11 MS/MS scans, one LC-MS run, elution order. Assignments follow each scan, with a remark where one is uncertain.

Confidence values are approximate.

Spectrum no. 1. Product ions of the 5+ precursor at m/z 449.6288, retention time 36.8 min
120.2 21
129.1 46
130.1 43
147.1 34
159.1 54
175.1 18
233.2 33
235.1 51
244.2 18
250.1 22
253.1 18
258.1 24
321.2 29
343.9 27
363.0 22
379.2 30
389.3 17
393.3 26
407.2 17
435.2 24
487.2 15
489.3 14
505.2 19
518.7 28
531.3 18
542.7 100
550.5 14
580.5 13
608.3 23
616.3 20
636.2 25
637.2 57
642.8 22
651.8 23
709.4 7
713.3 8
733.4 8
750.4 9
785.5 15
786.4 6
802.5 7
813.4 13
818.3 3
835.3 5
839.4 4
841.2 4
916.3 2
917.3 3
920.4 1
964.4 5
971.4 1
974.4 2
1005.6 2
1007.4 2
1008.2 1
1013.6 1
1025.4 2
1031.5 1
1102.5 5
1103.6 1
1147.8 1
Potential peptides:
* AHRLLGHWEDSAHDLAIACK via the M+1 peak (confidence 99%)
Matched peaks: 129.1 = y(1)-H2O, 147.1 = y(1), 159.1 = immonium W, 233.2 = y(2)-NH3, 250.1 = y(2), 253.1 = y(5)^2, 321.2 = y(3), 343.9 = y(10)^3, 393.3 = b(7)^2, 435.2 = b(11)^3, 487.2 = y(5)-H2O or y(13)^3, 505.2 = y(5), 542.7 = b(14)^3, 580.5 = b(15)^3, 608.3 = b(10)^2, 637.2 = y(12)^2, 642.8 = b(11)-H2O^2, 651.8 = b(11)^2, 733.4 = y(7), 785.5 = b(7), 786.4 = b(7)+i, 813.4 = b(14)^2

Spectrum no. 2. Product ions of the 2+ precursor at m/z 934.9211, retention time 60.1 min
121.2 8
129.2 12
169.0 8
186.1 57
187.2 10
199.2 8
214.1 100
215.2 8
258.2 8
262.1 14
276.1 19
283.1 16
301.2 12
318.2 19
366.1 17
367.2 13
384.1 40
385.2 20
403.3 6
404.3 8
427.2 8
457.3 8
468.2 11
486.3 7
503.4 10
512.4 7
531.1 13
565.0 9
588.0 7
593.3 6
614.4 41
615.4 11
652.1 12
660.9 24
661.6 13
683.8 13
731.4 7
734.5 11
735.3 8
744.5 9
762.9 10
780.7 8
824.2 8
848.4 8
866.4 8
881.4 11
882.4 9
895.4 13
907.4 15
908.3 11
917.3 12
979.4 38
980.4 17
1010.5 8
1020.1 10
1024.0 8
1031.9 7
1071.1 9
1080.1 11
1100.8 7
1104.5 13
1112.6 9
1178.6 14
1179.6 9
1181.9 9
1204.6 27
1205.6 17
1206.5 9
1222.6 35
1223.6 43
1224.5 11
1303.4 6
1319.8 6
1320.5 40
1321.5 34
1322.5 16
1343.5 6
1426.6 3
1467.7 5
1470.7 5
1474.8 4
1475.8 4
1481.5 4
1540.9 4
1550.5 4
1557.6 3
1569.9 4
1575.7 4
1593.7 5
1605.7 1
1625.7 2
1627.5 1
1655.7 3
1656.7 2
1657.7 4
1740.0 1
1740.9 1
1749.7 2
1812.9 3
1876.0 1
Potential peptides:
* NVSTFPDEPTS(ph)PLQEK (confidence 95%)
Matched peaks: 129.2 = y(1)-H2O, 186.1 = a(2), 214.1 = b(2), 258.2 = y(2)-H2O, 276.1 = y(2), 283.1 = b(3)-H2O, 301.2 = b(3), 384.1 = b(4)-H2O, 404.3 = y(3), 531.1 = b(5)-H2O, 614.4 = y(5), 615.4 = y(5)+i, 660.9 = y(11)^2, 734.5 = y(12)^2, 881.4 = y(8)-H3PO4, 882.4 = y(7), 979.4 = y(8), 980.4 = y(8)+i, 1010.5 = y(9)-H3PO4, 1222.6 = y(11)-H3PO4, 1223.6 = y(10), 1224.5 = y(10)+i, 1320.5 = y(11), 1321.5 = y(11)+i, 1467.7 = y(12), 1470.7 = y(13)-H3PO4, 1557.6 = y(14)-H3PO4, 1575.7 = b(14)-H2O, 1593.7 = b(14), 1655.7 = y(14), 1656.7 = y(15)-H3PO4

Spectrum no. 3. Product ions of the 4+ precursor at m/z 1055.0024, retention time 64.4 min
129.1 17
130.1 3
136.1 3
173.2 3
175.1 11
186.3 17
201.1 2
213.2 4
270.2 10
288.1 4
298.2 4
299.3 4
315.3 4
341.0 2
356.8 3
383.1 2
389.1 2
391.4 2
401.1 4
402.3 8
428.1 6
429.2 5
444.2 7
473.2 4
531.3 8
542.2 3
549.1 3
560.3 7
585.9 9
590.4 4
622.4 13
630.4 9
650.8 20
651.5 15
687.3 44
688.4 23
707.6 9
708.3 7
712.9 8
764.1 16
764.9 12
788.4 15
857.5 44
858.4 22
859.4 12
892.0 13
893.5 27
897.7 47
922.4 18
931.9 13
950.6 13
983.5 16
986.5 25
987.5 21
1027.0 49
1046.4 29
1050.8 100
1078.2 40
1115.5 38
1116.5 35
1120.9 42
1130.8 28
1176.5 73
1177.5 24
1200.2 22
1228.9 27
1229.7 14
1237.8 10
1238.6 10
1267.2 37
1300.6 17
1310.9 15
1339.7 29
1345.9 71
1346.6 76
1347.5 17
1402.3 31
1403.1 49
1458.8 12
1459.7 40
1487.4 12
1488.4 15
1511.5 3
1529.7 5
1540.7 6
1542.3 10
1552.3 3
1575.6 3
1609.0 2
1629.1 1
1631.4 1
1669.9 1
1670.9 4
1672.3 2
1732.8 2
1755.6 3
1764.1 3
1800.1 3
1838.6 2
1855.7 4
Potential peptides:
* ISSMNSAHCEHVEDEGESRYVLTDIIGKEEGIGVENLR via the M+1 peak (confidence 80%)
* ISSMN(deam)SAHCEHVEDEGESRYVLTDIIGKEEGIGVENLR (confidence 5%)
Matched peaks for the leading candidate: 136.1 = immonium Y, 173.2 = a(2), 175.1 = y(1), 201.1 = b(2), 270.2 = y(2)-H2O or b(3)-H2O, 402.3 = y(3), 531.3 = y(4), 622.4 = y(11)^2, 630.4 = y(5), 650.8 = y(12)^2, 687.3 = y(6), 688.4 = y(6)+i, 707.6 = y(13)^2, 764.1 = y(14)^2, 857.5 = y(8), 858.4 = y(8)+i, 897.7 = b(24)^3, 986.5 = y(9), 1115.5 = y(10), 1120.9 = b(30)^3, 1237.8 = b(22)^2, 1300.6 = y(12), 1345.9 = b(24)^2, 1402.3 = b(25)^2, 1458.8 = b(26)^2, 1487.4 = b(27)^2, 1540.7 = b(14), 1542.3 = b(28)-H2O^2, 1838.6 = b(17)-NH3, 1855.7 = b(17)

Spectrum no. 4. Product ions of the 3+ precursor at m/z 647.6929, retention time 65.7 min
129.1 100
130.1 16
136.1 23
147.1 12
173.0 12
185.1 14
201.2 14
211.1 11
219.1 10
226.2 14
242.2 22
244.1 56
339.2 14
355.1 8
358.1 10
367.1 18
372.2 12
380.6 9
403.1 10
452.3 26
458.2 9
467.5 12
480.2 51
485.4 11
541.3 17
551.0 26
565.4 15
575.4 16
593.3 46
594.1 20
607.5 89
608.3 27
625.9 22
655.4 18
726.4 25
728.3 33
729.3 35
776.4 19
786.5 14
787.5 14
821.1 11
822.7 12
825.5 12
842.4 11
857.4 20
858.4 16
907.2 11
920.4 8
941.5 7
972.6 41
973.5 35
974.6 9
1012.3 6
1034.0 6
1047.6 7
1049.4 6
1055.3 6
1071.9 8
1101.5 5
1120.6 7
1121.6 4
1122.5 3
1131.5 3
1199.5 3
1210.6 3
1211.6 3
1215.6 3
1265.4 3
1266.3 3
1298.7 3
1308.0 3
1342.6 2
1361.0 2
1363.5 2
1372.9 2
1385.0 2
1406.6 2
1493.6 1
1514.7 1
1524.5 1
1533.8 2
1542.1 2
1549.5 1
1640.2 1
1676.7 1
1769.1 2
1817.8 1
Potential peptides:
* AGTHILC(diox)IKDMAGLLKPK (confidence 90%)
Matched peaks: 129.1 = b(2) or y(1)-H2O, 147.1 = y(1), 226.2 = y(2)-H2O, 244.1 = y(2), 339.2 = a(4), 367.1 = b(4), 372.2 = y(3), 452.3 = a(5), 480.2 = b(5), 485.4 = y(4) or b(9)^2, 551.0 = y(10)^2, 593.3 = b(6), 594.1 = b(6)+i, 607.5 = y(11)^2, 655.4 = y(6), 726.4 = y(7), 728.3 = b(7), 729.3 = b(14)^2, 776.4 = b(15)-H2O^2, 857.4 = y(8), 907.2 = y(16)^2, 941.5 = a(9), 972.6 = y(9), 1215.6 = b(11)

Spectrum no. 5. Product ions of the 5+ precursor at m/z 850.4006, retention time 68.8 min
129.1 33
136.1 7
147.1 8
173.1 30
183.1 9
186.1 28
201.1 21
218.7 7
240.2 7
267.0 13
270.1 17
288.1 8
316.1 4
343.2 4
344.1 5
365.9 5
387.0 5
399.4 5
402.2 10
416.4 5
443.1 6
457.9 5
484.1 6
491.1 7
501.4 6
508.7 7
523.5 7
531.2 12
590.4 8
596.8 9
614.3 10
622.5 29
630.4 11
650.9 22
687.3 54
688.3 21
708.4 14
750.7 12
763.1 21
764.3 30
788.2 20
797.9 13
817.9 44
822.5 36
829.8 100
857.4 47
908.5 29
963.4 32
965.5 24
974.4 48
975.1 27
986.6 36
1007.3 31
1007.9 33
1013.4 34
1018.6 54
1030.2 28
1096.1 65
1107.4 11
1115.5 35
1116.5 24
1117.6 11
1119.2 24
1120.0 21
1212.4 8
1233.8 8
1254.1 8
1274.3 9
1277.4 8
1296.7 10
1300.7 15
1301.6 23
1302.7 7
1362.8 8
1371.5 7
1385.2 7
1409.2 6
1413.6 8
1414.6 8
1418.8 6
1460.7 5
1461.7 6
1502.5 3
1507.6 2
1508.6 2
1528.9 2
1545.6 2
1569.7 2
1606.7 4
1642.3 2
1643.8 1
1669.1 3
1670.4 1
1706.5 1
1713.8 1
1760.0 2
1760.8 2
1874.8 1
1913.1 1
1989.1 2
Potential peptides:
* ISSMNSAHC(diox)EHVEDEGESRYVLTDIIGKEEGIGVENLR (confidence 65%)
* ISSM(diox)NSAHCEHVEDEGESRYVLTDIIGKEEGIGVENLR (confidence 20%)
Matched peaks for the leading candidate: 136.1 = immonium Y, 173.1 = a(2), 183.1 = b(2)-H2O, 201.1 = b(2), 270.1 = b(3)-H2O or y(2)-H2O, 288.1 = y(2) or b(3), 344.1 = y(6)^2, 402.2 = y(3), 531.2 = y(4), 622.5 = y(11)^2, 630.4 = y(5), 650.9 = y(12)^2, 687.3 = y(6), 688.3 = y(6)+i, 764.3 = y(14)^2, 857.4 = y(8), 963.4 = b(9), 974.4 = y(26)^3, 986.6 = y(9), 1007.3 = y(27)^3, 1096.1 = y(29)^3, 1115.5 = y(10), 1116.5 = y(10)+i, 1212.4 = b(11)-NH3, 1274.3 = y(23)^2, 1300.7 = y(12), 1409.2 = b(25)-H2O^2, 1413.6 = y(13), 1414.6 = y(13)+i, 1460.7 = y(26)^2

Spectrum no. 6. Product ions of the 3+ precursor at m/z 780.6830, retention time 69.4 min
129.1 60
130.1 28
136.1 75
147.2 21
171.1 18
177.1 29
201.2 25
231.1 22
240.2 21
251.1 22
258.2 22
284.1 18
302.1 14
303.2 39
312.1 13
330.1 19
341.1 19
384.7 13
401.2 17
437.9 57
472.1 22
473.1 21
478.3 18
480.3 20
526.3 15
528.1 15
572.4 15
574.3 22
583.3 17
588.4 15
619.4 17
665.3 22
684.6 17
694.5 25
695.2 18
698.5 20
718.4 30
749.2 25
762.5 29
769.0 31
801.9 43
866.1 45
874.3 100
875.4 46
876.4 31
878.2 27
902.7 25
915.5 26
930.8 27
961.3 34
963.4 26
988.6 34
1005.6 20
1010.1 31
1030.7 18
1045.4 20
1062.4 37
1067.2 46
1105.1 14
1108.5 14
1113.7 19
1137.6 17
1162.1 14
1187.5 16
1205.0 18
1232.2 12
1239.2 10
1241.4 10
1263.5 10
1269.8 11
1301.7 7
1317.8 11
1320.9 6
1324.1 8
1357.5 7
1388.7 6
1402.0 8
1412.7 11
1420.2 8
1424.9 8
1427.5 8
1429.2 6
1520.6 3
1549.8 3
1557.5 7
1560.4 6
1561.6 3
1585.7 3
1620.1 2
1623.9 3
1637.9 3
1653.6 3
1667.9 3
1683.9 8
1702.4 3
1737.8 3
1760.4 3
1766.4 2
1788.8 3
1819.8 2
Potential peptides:
* AAEEAFVSDVEETSPGTEWER via the M+1 peak (confidence 50%)
Matched peaks: 401.2 = b(4), 437.9 = y(7)^2, 472.1 = b(5), 619.4 = y(4) or b(6), 874.3 = y(7), 875.4 = y(7)+i, 961.3 = y(8), 1045.4 = y(9)-NH3, 1062.4 = y(9)

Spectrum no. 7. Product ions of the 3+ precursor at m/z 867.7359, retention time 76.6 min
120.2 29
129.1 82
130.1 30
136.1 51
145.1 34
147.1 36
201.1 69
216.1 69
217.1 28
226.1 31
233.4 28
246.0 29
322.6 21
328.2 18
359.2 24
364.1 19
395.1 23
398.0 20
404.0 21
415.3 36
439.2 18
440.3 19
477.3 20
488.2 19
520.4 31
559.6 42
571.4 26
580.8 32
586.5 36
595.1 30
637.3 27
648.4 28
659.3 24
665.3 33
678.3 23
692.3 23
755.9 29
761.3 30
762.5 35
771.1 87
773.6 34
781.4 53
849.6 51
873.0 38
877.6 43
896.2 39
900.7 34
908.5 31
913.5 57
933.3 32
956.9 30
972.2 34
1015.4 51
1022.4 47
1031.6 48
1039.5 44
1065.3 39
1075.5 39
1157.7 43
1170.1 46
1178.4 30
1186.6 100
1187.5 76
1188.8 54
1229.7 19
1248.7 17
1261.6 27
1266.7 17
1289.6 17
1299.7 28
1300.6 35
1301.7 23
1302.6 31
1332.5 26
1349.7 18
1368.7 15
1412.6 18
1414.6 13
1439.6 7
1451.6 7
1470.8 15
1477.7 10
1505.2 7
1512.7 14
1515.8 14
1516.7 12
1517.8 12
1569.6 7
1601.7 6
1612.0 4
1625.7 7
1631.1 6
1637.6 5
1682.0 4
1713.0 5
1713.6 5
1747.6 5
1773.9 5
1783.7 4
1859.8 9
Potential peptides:
* SGAQAIHPGYGFLSENTEFAELC(diox)K (confidence 85%)
Matched peaks: 120.2 = immonium F, 129.1 = y(1)-H2O, 136.1 = immonium Y, 145.1 = b(2), 147.1 = y(1), 216.1 = b(3), 395.1 = y(3), 415.3 = b(5), 520.4 = b(11)^2, 595.1 = y(5), 637.3 = a(7), 648.4 = b(7)-NH3, 665.3 = b(7), 692.3 = y(18)^3, 762.5 = b(8), 972.2 = y(8), 1039.5 = b(11) or b(20)^2, 1186.6 = b(12), 1187.5 = b(12)+i, 1248.7 = y(23)-H2O^2, 1299.7 = b(13), 1302.6 = y(11), 1368.7 = b(14)-H2O, 1515.8 = b(15), 1516.7 = b(15)+i, 1601.7 = y(14)-H2O, 1612.0 = b(16)-H2O, 1713.0 = b(17)-H2O, 1859.8 = b(18)

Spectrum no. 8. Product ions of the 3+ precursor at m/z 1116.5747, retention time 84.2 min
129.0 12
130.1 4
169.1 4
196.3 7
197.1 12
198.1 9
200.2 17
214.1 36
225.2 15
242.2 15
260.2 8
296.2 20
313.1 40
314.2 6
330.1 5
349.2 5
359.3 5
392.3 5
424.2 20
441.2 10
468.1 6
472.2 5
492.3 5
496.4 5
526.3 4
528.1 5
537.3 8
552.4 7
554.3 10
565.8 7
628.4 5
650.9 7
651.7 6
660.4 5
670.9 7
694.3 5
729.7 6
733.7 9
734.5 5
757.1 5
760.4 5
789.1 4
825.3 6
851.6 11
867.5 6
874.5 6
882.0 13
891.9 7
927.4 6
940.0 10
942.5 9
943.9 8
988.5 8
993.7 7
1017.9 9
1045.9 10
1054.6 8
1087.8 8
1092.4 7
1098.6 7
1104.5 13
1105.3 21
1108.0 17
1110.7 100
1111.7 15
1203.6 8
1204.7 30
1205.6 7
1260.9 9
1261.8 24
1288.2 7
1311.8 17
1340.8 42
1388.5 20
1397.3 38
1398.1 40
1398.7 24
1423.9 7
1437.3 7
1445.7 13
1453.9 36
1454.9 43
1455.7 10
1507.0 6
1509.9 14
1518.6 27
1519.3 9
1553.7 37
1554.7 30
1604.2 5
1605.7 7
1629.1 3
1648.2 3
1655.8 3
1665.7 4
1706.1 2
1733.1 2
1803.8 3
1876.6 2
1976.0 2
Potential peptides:
* QLAQIDGTLSTIEFQREALENAN(deam)TNTEVLK (confidence 35%)
* QLAQIDGTLSTIEFQREALENANTN(deam)TEVLK (confidence 30%)
* QLAQIDGTLSTIEFQREALEN(deam)ANTNTEVLK (confidence 25%)
Matched peaks for the leading candidate: 129.0 = y(1)-H2O, 214.1 = a(2), 225.2 = b(2)-NH3, 242.2 = b(2), 260.2 = y(2), 296.2 = b(3)-NH3, 313.1 = b(3), 359.3 = y(3), 424.2 = b(4)-NH3, 441.2 = b(4), 526.3 = a(5), 537.3 = b(5)-NH3, 554.3 = b(5), 1104.5 = y(10), 1204.7 = y(21)^2, 1260.9 = y(22)^2, 1311.8 = y(23)^2, 1398.1 = y(25)^2, 1453.9 = y(26)^2, 1518.6 = y(27)^2, 1553.7 = y(28)^2

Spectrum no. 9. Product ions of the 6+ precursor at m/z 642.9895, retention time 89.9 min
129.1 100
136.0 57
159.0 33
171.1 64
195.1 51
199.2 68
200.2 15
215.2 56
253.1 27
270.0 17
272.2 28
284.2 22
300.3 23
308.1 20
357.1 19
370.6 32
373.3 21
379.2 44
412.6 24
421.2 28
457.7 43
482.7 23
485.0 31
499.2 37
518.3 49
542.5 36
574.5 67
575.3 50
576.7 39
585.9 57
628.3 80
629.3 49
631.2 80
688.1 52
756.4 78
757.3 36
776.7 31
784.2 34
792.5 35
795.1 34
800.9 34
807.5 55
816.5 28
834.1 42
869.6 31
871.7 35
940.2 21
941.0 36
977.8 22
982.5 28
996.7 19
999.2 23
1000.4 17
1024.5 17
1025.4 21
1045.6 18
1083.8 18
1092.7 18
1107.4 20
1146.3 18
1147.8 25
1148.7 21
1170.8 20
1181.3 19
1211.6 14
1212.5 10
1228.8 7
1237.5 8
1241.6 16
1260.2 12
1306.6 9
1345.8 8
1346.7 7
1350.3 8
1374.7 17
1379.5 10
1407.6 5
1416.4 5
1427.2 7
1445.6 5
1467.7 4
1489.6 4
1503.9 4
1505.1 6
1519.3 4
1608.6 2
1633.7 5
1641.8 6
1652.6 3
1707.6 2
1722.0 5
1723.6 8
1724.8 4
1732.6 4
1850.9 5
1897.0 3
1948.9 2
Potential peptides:
* LLGHWEDSAHDLAIACKLDYDEDASTLLKEVQPR via the M+1 peak (confidence 99%)
Matched peaks: 136.0 = immonium Y, 159.0 = immonium W, 199.2 = a(2), 272.2 = y(2), 284.2 = b(3), 421.2 = b(4), 499.2 = y(4), 542.5 = y(9)^2, 585.9 = y(10)^2, 628.3 = y(5), 631.2 = b(11)^2, 688.1 = b(12)^2, 756.4 = y(6), 757.3 = y(6)+i, 800.9 = y(14)^2, 869.6 = y(7), 940.2 = y(16)^2, 982.5 = y(8), 996.7 = y(17)^2, 1083.8 = y(9), 1146.3 = b(10), 1147.8 = y(20)^2, 1170.8 = y(10), 1241.6 = y(11), 1374.7 = b(12), 1445.6 = b(13), 1467.7 = y(13)-H2O, 1732.6 = b(16)

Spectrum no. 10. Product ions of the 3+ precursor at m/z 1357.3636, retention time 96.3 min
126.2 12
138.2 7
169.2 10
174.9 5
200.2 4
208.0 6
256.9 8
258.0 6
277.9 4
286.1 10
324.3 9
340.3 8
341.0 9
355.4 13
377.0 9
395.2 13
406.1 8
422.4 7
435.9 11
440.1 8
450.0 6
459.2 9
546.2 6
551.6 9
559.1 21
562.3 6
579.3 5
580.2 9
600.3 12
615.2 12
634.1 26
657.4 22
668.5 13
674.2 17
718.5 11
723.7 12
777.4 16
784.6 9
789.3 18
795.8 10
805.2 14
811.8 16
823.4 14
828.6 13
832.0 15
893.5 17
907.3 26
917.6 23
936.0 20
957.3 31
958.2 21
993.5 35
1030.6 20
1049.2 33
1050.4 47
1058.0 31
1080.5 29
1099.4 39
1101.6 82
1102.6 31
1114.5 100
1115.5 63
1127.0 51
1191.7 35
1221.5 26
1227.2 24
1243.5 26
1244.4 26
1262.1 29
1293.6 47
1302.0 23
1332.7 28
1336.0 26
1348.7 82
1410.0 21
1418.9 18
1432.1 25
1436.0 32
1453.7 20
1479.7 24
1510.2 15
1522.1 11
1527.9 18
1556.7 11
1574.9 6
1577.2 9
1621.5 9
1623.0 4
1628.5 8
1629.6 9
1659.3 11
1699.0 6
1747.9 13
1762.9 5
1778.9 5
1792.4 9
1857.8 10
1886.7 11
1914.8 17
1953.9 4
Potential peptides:
* YGIRNSLLLAPMPTASTAQILGNNESIEPYTSNIYTR via the M+1 peak (confidence 90%)
Matched peaks: 174.9 = y(1), 459.2 = b(8)^2, 551.6 = b(10)^2, 674.2 = b(6)-NH3, 917.6 = b(8), 993.5 = b(19)^2, 1030.6 = b(9), 1050.4 = b(20)^2, 1101.6 = b(10), 1102.6 = b(10)+i, 1114.5 = y(9), 1115.5 = y(9)+i, 1227.2 = y(22)-H2O^2, 1243.5 = y(10), 1436.0 = y(26)^2, 1527.9 = b(14), 1577.2 = y(29)^2, 1659.3 = b(31)^2, 1857.8 = y(16)

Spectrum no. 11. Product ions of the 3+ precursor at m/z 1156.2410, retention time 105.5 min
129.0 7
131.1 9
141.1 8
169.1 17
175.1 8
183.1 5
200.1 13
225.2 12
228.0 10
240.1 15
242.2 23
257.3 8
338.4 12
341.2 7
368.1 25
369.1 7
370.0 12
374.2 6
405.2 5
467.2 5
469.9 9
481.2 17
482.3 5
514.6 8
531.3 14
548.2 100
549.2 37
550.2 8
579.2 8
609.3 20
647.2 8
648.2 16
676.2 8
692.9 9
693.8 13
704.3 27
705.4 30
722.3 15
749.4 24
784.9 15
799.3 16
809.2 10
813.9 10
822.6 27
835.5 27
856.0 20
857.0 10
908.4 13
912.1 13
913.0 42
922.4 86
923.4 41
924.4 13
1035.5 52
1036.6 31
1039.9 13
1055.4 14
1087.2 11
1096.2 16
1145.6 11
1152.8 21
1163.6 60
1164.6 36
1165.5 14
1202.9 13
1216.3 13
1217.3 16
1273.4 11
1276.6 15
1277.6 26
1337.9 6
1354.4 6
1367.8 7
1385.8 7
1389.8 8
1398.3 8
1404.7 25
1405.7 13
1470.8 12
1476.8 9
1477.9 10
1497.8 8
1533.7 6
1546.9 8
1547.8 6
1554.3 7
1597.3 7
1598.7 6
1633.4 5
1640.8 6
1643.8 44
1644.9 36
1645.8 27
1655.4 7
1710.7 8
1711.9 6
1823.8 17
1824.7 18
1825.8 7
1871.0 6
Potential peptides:
* LQVEHPCTEM(ox)ICD(-h2o)VNLPAAQLQISMGVPLYR (confidence 50%)
* LQVEHPCTE(-h2o)M(ox)ICDVNLPAAQLQISMGVPLYR (confidence 30%)
* LQVEHPCT(-h2o)EM(ox)ICDVNLPAAQLQISMGVPLYR (confidence 5%)
Matched peaks for the leading candidate: 175.1 = y(1), 242.2 = b(2), 341.2 = b(3), 531.3 = y(4)-NH3, 548.2 = y(4), 549.2 = y(4)+i, 579.2 = a(5), 647.2 = y(5), 704.3 = y(6) or b(6), 749.4 = b(13)^2, 799.3 = b(14)^2, 813.9 = y(15)-NH3^2 or y(15)-H2O^2, 822.6 = y(15)^2, 835.5 = y(7), 856.0 = b(15)^2, 908.4 = b(8), 922.4 = y(8), 923.4 = y(8)+i, 1035.5 = y(9), 1036.6 = y(9)+i, 1096.2 = b(20)^2, 1145.6 = y(10)-H2O, 1152.8 = b(21)^2, 1163.6 = y(10), 1164.6 = y(10)+i, 1273.4 = b(23)^2, 1276.6 = y(11), 1404.7 = y(12), 1405.7 = y(12)+i, 1546.9 = y(14), 1547.8 = y(14)+i, 1643.8 = y(15), 1644.9 = y(15)+i, 1710.7 = b(15), 1711.9 = b(15)+i, 1823.8 = b(16), 1824.7 = b(16)+i, 1871.0 = y(17)

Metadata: Source organism: Xenopus laevis. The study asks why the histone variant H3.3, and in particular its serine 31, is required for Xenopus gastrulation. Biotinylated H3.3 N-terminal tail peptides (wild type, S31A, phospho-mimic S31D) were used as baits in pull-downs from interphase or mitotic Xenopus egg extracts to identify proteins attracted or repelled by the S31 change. Experimental condition: material: egg extract; extract: biotinylated H3.3 N-terminal tail peptide pull-down, streptavidin beads. Digested with trypsin. Precursors were fragmented using HCD; instrument: Orbitrap Fusion. Fragments were measured at unit resolution, so match them within 0.5 m/z.